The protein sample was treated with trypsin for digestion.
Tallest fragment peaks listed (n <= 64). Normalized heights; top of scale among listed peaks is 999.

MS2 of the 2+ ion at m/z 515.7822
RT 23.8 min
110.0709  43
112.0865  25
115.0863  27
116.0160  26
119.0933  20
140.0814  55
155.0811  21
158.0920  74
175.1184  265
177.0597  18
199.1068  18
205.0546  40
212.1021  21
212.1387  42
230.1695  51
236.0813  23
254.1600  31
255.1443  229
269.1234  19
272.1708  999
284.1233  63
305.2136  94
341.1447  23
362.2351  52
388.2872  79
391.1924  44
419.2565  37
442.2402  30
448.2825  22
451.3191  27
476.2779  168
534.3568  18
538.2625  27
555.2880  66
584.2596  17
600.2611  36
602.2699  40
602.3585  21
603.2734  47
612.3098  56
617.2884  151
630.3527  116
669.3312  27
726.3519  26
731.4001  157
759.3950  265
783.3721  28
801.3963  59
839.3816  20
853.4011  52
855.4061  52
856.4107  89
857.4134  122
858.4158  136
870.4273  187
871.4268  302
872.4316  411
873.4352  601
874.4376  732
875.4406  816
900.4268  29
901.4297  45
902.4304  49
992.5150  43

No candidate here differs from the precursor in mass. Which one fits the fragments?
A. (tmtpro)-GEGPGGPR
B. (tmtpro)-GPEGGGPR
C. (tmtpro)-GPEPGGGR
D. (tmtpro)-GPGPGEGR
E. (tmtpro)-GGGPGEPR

Option E: (tmtpro)-GGGPGEPR.

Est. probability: 99%
Fragment ions: imm(R-NH3) 112.0865, y1-NH3 158.0920, y1 175.1184, int(GGP) 212.1021, y2-H2O 254.1600, y2-NH3 255.1443, int(GGPG) 269.1234, y2 272.1708, int(PGE) 284.1233, intact tag 305.2136, int(GPGE) 341.1447, b1 362.2351, b2 419.2565, a3 448.2825, b3 476.2779, y5-NH3 538.2625, y5 555.2880, a5 602.3585, y6 612.3098, b5 630.3527, y7 669.3312, a6 731.4001, b6 759.3950